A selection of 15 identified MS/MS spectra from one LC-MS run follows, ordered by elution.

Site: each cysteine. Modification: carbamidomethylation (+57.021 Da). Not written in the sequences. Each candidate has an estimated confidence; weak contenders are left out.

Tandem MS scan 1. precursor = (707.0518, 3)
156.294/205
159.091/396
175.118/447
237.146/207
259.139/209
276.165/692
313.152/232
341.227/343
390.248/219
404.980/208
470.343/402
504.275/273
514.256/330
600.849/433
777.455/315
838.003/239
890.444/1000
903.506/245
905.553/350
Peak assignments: 890.444 y8; 276.165 y2; 175.118 y1; 159.091 imm(W); 905.553 b8; 341.227 b3; 514.256 y9²⁺; 777.455 b7; 504.275 y4; 259.139 y2-NH3
Putative peptide: ALRPLPEKWHGLTDVETR via the M+1 peak
Confidence in the match: fairly confident
Also possible: none close
Backbone bonds with an ion: 8 of 17
Species: Nitrospira moscoviensis

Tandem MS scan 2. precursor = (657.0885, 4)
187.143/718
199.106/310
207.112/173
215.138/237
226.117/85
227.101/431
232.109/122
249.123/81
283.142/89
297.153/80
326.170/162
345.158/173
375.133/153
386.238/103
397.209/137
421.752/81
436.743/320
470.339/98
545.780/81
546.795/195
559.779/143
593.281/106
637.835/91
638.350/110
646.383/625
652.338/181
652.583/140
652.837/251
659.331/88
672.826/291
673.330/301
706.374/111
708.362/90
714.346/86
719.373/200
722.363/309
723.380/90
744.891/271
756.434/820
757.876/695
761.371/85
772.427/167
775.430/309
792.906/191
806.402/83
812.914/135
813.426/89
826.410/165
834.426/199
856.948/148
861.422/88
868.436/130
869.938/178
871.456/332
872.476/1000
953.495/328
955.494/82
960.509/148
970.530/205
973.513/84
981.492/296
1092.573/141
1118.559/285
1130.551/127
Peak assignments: 872.476 y8; 187.143 internal-TI-CO; 757.876 b12²⁺; 646.383 y6; 227.101 internal-PE; 953.495 a7; 436.743 y8²⁺; 199.106 internal-TP; 722.363 b11²⁺; 775.430 y7; 673.330 b10²⁺ isotope; 981.492 b7; 672.826 b10²⁺; 1118.559 b8; 744.891 y14-H2O²⁺; 652.837 prec-NH3⁴⁺ isotope; 215.138 internal-TI; 834.426 b6; 546.795 y10-H2O²⁺; 652.338 prec-H2O⁴⁺; 826.410 b13²⁺; 326.170 internal-PEV; 559.779 b8²⁺; 1092.573 y10-H2O; 652.583 prec-NH3⁴⁺; 397.209 internal-PEVA; 868.436 b14-NH3²⁺; 706.374 b5; 593.281 b4; 813.426 y15-H2O²⁺; 973.513 y9; 297.153 b4²⁺
Putative peptide: RLYCLQFHPEVAHTPEGSTILR via the M+1 peak
Confidence in the match: confident
Also possible: none close
Backbone bonds with an ion: 12 of 21
Species: Nitrospira moscoviensis

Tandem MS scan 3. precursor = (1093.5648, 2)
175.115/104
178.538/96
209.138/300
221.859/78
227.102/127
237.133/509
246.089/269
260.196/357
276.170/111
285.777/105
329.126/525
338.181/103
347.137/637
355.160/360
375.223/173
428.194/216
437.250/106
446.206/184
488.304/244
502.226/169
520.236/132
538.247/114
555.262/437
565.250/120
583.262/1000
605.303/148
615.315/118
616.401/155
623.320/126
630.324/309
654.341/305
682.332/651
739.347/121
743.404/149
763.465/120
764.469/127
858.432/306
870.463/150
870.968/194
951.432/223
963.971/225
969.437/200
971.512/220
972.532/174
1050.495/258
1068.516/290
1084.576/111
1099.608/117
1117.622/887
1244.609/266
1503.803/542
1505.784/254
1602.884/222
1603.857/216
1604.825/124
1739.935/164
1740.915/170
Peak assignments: 583.262 b5; 1117.622 y9; 682.332 b6; 347.137 b3; 1503.803 y13; 329.126 b3-H2O; 237.133 internal-VH; 355.160 internal-PEQ; 260.196 y2; 630.324 internal-PEQFK; 654.341 a6; 209.138 internal-VH-CO; 1068.516 b10; 246.089 b2; 1050.495 b10-H2O; 488.304 y4; 951.432 b9-H2O; 1602.884 y14; 428.194 b4-H2O; 969.437 b9; 870.968 y15²⁺ isotope; 446.206 b4; 375.223 y3; 502.226 internal-PEQF; 1739.935 y15; 616.401 y5; 870.463 y15²⁺; 743.404 y13-H2O²⁺; 227.102 internal-PE; 764.469 y6 isotope; 739.347 b7; 763.465 y6; 565.250 b5-H2O; 1099.608 y9-H2O; 276.170 internal-FK; 437.250 internal-TVHV; 338.181 internal-TVH
Putative peptide: MNTVHVGETVPEQFKLDLK via the M+1 peak
Confidence in the match: confident
Also possible: none close
Backbone bonds with an ion: 13 of 18
Species: Nitrospira moscoviensis

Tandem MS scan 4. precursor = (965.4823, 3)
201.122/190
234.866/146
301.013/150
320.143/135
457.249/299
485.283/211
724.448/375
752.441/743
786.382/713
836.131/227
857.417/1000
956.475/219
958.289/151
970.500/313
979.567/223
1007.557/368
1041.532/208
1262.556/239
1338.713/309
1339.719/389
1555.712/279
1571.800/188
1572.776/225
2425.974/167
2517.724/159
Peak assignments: 857.417 y9; 752.441 b7; 786.382 y8; 1339.719 b13 isotope; 1007.557 b10; 970.500 y10; 1338.713 b13; 457.249 y4; 1555.712 y15; 979.567 a10; 485.283 b4; 1041.532 y11
Putative peptide: RITNPGLPSAPFSPCQEAIAGGSQPNAR via the M+1 peak
Confidence in the match: fairly confident
Also possible: none close
Backbone bonds with an ion: 9 of 27
Species: Nitrospira moscoviensis

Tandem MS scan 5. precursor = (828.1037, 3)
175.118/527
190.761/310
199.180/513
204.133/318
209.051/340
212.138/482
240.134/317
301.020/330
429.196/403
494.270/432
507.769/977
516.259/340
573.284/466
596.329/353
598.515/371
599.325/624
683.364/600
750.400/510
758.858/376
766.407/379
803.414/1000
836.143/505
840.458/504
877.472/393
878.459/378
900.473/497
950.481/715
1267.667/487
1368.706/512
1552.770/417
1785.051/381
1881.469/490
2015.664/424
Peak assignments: 803.414 y7; 507.769 b9²⁺; 950.481 y8; 599.325 b11-NH3²⁺; 683.364 b6; 1368.706 y12; 1267.667 y11; 212.138 b2-H2O; 429.196 internal-PTTE; 877.472 b8; 766.407 b14²⁺
Putative peptide: KTDQPLPPHVTFAVFPTTEVEK via the M+1 peak
Confidence in the match: fairly confident
Also possible: none close
Backbone bonds with an ion: 7 of 21
Species: Nitrospira moscoviensis

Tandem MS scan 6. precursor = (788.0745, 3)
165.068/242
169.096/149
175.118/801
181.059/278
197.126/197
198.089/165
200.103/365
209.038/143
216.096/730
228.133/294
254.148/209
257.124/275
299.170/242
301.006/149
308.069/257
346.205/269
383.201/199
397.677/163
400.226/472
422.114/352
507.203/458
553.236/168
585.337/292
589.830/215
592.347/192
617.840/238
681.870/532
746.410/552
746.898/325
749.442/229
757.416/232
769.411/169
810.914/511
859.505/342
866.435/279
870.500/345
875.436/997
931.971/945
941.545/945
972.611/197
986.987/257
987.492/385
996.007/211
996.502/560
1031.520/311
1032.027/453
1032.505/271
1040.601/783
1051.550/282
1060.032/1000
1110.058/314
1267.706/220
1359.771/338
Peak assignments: 1060.032 y20²⁺; 875.436 y16²⁺; 931.971 y17²⁺; 175.118 y1; 996.502 y18²⁺ isotope; 681.870 y13²⁺; 810.914 y15²⁺; 400.226 y3; 1032.027 y19²⁺ isotope; 987.492 y18-NH3²⁺; 1031.520 y19²⁺; 228.133 internal-AVG; 866.435 y16-H2O²⁺; 257.124 internal-GAQ; 986.987 y18-H2O²⁺; 299.170 b4; 617.840 y11²⁺; 749.442 y6-NH3; 996.007 y18²⁺; 383.201 y3-NH3
Putative peptide: AAVGAQLEEEGAGPAGWPLRPQR via the M+2 peak
Confidence in the match: fairly confident
Also possible: none close
Backbone bonds with an ion: 10 of 22
Species: Nitrospira moscoviensis

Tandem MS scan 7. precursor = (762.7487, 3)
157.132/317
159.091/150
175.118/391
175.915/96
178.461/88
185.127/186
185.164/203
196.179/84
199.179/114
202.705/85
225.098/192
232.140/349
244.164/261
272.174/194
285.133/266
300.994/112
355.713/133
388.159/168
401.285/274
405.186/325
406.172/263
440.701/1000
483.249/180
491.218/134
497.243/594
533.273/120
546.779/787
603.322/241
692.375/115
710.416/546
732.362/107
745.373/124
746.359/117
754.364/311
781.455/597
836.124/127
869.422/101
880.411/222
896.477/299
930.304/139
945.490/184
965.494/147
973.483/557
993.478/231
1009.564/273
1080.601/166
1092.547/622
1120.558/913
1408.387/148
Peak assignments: 440.701 b8²⁺; 546.779 b10²⁺; 1092.547 b10; 781.455 y7; 497.243 b9²⁺; 710.416 y6; 175.118 y1; 405.186 b7²⁺; 157.132 internal-AI-CO; 896.477 y8; 401.285 y3; 1009.564 y9; 603.322 b11²⁺; 993.478 b9; 880.411 b8; 185.127 internal-AI; 1080.601 y10; 355.713 y6²⁺
Putative peptide: SRHQEGNAIVLAIDAPPDILR via the M+1 peak
Confidence in the match: confident
Also possible: none close
Backbone bonds with an ion: 11 of 20
Species: Nitrospira moscoviensis

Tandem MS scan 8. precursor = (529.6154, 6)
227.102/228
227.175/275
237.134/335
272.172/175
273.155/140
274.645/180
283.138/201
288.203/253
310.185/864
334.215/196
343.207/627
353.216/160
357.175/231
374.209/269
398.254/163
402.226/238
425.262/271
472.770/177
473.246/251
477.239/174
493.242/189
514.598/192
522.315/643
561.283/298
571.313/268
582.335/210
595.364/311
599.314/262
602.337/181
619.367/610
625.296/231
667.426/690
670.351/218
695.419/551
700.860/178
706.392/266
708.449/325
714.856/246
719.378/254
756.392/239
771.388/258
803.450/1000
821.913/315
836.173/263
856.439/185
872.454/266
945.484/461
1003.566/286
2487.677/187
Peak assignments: 803.450 y7; 310.185 y5²⁺; 522.315 y4; 619.367 y5; 1003.566 y9; 425.262 y3; 872.454 y25³⁺; 706.392 y6; 771.388 b8; 288.203 y2; 402.226 y7²⁺; 602.337 y5-NH3
Putative peptide: AAAETIDVDRVEALAHGAGHLASLPSPPHLR via the M+1 peak
Confidence in the match: fairly confident
Also possible: none close
Backbone bonds with an ion: 9 of 30
Species: Nitrospira moscoviensis

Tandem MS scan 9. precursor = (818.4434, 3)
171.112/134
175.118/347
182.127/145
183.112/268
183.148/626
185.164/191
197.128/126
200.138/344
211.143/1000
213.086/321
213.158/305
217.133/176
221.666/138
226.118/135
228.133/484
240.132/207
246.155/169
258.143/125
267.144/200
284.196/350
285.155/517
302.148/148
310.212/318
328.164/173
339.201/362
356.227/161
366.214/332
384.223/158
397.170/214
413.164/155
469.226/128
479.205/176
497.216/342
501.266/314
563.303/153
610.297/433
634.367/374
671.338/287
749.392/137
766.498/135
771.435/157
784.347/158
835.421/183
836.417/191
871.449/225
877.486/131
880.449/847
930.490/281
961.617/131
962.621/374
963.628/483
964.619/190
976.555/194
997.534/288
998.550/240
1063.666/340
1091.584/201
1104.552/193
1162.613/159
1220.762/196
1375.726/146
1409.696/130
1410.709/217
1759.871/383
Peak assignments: 880.449 y18²⁺; 285.155 b3; 228.133 b2; 1759.871 y18; 634.367 y6; 175.118 y1; 200.138 a2; 366.214 b4-H2O; 310.212 internal-VPI; 871.449 y18-H2O²⁺; 1091.584 y10; 267.144 b3-H2O; 976.555 y9; 246.155 y2; 356.227 a4; 1162.613 y11; 384.223 b4; 1375.726 y14; 749.392 y7; 877.486 y8
Putative peptide: QVGVPIVPGTEGGVADVKDGLAFAR via the M+1 peak
Confidence in the match: confident
Also possible: none close
Backbone bonds with an ion: 13 of 24
Species: Nitrospira moscoviensis

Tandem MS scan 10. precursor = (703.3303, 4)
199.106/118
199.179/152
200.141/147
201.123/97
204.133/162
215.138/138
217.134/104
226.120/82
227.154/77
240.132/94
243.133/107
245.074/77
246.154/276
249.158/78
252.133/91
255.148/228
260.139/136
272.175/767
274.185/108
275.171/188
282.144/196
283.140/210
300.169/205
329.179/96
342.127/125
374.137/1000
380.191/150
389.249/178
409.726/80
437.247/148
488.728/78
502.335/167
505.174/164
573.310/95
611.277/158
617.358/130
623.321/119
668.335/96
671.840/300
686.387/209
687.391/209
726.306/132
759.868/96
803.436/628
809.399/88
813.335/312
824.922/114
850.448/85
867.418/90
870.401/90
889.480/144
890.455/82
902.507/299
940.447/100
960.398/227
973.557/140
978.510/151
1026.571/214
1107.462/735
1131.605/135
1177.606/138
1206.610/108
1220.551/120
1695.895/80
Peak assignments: 687.391 y5; 686.387 b6; 978.510 y7; 437.247 y3; 260.139 b2; 274.185 y2; 1206.610 y9; 668.335 y10²⁺; 573.310 b5; 850.448 y6
Putative peptide: KMLEALPEDCTWEDIQYHIYVR via the M+1 peak
Confidence in the match: fairly confident
Also possible: none close
Backbone bonds with an ion: 10 of 21
Species: Nitrospira moscoviensis

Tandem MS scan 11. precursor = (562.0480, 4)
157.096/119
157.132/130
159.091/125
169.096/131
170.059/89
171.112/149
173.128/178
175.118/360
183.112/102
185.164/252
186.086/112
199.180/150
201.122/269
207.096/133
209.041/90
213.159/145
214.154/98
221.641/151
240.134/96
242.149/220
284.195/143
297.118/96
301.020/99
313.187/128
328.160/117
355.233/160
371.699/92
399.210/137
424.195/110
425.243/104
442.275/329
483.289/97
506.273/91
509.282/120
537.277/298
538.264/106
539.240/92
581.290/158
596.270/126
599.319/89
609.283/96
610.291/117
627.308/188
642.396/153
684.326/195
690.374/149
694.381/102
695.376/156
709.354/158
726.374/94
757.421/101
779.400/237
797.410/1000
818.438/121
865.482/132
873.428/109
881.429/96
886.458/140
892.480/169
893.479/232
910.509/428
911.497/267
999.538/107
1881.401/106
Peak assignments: 797.410 y15-NH3²⁺; 175.118 y1; 442.275 y4; 537.277 b6; 642.396 y6; 221.641 y4²⁺; 886.458 y8; 313.187 y6-NH3²⁺; 509.282 a6; 424.195 b5; 999.538 y9; 425.243 y4-NH3; 757.421 y7; 240.134 internal-PAA
Putative peptide: AHGSAIPPAACLVIEDSLPGIR via the M+1 peak
Confidence in the match: fairly confident
Also possible: none close
Backbone bonds with an ion: 8 of 21
Species: Nitrospira moscoviensis

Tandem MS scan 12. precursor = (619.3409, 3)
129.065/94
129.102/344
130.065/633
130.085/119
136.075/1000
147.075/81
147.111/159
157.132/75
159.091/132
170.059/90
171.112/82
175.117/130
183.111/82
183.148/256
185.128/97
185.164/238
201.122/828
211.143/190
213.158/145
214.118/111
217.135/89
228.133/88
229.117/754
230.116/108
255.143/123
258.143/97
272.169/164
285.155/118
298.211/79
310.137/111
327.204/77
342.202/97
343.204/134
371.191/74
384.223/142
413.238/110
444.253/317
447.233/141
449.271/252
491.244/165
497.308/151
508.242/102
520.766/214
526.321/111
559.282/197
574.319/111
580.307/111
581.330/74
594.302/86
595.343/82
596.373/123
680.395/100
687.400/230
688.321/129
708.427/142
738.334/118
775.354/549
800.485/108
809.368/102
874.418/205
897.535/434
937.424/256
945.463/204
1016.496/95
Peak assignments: 201.122 a2; 229.117 b2; 775.354 y7; 444.253 y4; 874.418 y8; 945.463 y9; 559.282 y5; 272.169 y2; 708.427 b7-H2O; 343.204 y3; 175.117 y1; 688.321 y6; 255.143 y2-NH3; 526.321 b5; 214.118 y4-NH3²⁺; 413.238 b4; 258.143 internal-AVS; 342.202 b3; 1016.496 y10; 298.211 internal-LAI
Putative peptide: VELAIISLAAVSEDTAPR via the M+1 peak
Confidence in the match: confident
Also possible: none close
Backbone bonds with an ion: 14 of 17
Species: Nitrospira moscoviensis

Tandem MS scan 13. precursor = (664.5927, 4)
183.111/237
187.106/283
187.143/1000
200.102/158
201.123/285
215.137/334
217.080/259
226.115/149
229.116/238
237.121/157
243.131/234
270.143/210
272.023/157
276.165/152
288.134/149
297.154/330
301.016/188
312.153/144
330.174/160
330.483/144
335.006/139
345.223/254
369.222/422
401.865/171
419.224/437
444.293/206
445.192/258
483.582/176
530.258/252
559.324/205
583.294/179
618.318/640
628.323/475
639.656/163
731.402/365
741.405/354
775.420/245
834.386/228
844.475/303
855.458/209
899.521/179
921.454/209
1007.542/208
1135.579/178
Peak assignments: 618.318 y6; 419.224 y4; 731.402 y7; 844.475 y8; 201.123 b2; 445.192 b4; 530.258 y5-NH3; 775.420 y14²⁺; 183.111 b2-H2O; 834.386 b7; 1007.542 y9; 559.324 y10-H2O²⁺; 330.174 y3-H2O
Putative peptide: VTDEIEFLSAIEGDKYIIAQANSK via the M+1 peak
Confidence in the match: fairly confident
Also possible: none close
Backbone bonds with an ion: 9 of 23
Species: Nitrospira moscoviensis

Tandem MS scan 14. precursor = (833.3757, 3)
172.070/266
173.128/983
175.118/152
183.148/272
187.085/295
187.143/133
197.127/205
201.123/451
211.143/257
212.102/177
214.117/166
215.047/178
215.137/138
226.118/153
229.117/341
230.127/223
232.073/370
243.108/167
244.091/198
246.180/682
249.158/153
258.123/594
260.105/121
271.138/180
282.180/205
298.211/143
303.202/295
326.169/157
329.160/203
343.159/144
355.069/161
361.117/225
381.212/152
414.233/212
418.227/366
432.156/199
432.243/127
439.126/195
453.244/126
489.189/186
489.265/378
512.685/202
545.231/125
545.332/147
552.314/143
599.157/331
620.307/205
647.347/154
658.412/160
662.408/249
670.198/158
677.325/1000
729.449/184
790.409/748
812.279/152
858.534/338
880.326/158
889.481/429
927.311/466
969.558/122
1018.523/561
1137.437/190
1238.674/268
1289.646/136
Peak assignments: 677.325 y7; 790.409 y8; 246.180 y2; 258.123 b2; 1018.523 y10; 927.311 b7; 889.481 y9; 489.265 y5; 418.227 y4; 599.157 internal-CCYD; 230.127 a2; 282.180 internal-PLA; 620.307 y6; 329.160 b3; 244.091 internal-AGN[+0.9840]; 439.126 internal-CYD; 1137.437 b9; 489.189 b4; 326.169 internal-DPL; 812.279 b6; 343.159 internal-AGN[+0.9840]V; 1289.646 y13; 260.105 internal-GMA
Putative peptide: AWACCYDPLAGN[+0.9840]VEVLGMAGDVK via the M+1 peak
Confidence in the match: fairly confident
Also possible: none close
Backbone bonds with an ion: 15 of 22
Species: Nitrospira moscoviensis

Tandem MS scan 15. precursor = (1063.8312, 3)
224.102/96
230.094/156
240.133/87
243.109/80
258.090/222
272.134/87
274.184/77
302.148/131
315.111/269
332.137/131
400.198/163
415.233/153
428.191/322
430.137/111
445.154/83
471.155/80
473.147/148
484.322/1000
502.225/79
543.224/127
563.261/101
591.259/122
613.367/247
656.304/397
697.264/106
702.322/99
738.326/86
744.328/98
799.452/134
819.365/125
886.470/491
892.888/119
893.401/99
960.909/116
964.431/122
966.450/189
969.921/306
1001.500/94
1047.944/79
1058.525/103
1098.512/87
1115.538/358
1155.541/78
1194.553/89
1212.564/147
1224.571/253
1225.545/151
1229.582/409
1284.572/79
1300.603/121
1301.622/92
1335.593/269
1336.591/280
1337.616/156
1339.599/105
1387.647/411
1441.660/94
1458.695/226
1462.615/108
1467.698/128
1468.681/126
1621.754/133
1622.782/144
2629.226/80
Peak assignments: 484.322 y4; 886.470 y7; 1387.647 y13; 1229.582 y11; 656.304 b6; 1115.538 y10; 428.191 internal-PCGI; 315.111 internal-PCG; 613.367 y5; 1458.695 y14; 258.090 internal-PC; 966.450 b8; 230.094 internal-PC-CO; 1225.545 b11; 1212.564 y11-NH3; 799.452 y6; 1621.754 y15; 543.224 b5; 819.365 b7; 591.259 internal-PCGIY; 1300.603 y12; 430.137 internal-DPCG; 1339.599 b13; 1058.525 y9; 1441.660 y14-NH3; 1001.500 y8; 1098.512 y10-NH3; 738.326 internal-PCGIYF; 243.109 internal-GGQ; 274.184 y2
Putative peptide: LDPCGIYFGTTGGQVYASANGGDSWEPIVR via the M+2 peak
Confidence in the match: confident
Also possible: none close
Backbone bonds with an ion: 19 of 29
Species: Nitrospira moscoviensis

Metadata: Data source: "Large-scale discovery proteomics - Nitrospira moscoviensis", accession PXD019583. The sample was taken from Nitrospira moscoviensis. Sample conditions: run type: fraction series; strain: M-1; genome: NZ_CP011801.1; material: cells; medium: NOB mineral salts medium with nitrite; setting: membrane bioreactor, steady state; extract: soluble protein fraction, high pH reversed-phase fractionated; fraction: high pH fraction 6. Digestion enzyme: trypsin. Instrument | Q Exactive.